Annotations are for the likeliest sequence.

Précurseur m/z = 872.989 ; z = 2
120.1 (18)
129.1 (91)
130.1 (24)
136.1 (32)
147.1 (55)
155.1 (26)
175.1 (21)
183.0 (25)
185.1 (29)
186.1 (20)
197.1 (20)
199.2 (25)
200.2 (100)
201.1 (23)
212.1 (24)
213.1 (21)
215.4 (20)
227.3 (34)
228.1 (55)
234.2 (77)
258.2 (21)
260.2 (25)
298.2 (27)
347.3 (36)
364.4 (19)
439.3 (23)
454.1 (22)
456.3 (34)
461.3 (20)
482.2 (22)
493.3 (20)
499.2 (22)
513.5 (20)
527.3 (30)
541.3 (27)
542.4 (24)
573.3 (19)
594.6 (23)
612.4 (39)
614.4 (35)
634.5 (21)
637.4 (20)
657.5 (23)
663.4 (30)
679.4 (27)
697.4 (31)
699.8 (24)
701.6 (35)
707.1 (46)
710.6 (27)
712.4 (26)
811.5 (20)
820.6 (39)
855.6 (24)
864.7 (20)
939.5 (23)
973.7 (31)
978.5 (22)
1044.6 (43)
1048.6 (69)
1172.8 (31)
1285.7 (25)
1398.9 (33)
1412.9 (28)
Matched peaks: y1-H2O (129.1), y1 (147.1), y2 (234.2), y3 (347.3), b4-NH3 (439.3), b4 (456.3), y5 (573.3), b6-H2O (679.4), b6 (697.4), b8 (855.6), y10 (1048.6), b11 (1172.8), b12 (1285.7), b13 (1398.9)
Ranking:
  KLVDQIGTSDDILISK [0.99]
Calculated mass: 1743.9618 Da; Explained intensity: 29%; Bond coverage: 8 of 15; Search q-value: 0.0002; Protein: Probable protease SohB (sohB, P57370); Neutral mass: 1743.963 Da; Order not shown by the fragments: K1-D4, Q5-I6, G7-T8, S9-D11

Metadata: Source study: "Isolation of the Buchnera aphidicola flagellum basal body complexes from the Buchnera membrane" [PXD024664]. Species of origin: Buchnera aphidicola str. APS (Acyrthosiphon pisum). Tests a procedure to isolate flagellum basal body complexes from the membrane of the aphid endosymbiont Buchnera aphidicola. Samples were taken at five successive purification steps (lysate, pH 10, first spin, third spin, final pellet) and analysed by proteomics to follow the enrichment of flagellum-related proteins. The sample: strain: APS (symbiont of Acyrthosiphon pisum); material: Buchnera cells isolated from pea aphids; host: Acyrthosiphon pisum line LSR1, 4th instar. The protease used was trypsin. Analysis was carried out on Orbitrap Fusion. Expect fragment mass errors of up to 0.5 m/z.